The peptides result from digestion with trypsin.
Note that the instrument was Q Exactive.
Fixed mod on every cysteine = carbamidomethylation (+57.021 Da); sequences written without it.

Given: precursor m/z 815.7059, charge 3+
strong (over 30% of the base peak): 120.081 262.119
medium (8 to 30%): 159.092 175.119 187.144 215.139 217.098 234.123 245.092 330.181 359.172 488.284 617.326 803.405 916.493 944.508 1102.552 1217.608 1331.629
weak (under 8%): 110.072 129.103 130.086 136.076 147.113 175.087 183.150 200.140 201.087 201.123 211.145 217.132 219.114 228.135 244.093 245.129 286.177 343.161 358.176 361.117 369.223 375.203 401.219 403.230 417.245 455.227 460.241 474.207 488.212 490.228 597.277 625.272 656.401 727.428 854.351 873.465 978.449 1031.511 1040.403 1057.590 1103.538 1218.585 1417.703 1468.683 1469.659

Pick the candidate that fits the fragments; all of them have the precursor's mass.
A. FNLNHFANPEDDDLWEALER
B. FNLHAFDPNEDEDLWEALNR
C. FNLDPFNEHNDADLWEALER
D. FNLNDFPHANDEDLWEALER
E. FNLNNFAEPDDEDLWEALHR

C = FNLDPFNEHNDADLWEALER. Totals of matched b and y ions: 9 for A, 3 for B, 14 for C, 9 for D and 3 for E.

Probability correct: 0.99
Identified fragments: [(110.072, "imm(H)"), (120.081, "imm(F)"), (159.092, "imm(W)"), (175.119, "y1"), (200.140, "internal NL-CO"), (201.087, "internal EA"), (217.132, "internal PF-CO"), (228.135, "internal NL"), (234.123, "a2"), (244.093, "internal NE"), (245.092, "b2-NH3"), (245.129, "internal PF"), (262.119, "b2"), (343.161, "internal NLD"), (358.176, "b3-NH3"), (359.172, "internal PFN"), (375.203, "b3"), (417.245, "y3"), (488.212, "internal PFNE"), (488.284, "y4"), (490.228, "b4"), (617.326, "y5"), (625.272, "internal PFNEH"), (803.405, "y6"), (916.493, "y7"), (978.449, "y16++"), (1031.511, "y8"), (1102.552, "y9"), (1331.629, "y11"), (1468.683, "y12")]
Likely co-fragmented peptide: TIAECLADELINAAK/2 at m/z 816.42, with y1 147.113, b2 215.139, b3 286.177, y4 403.230, y8 873.465, y9 944.508, y10 1057.590, y13 1417.703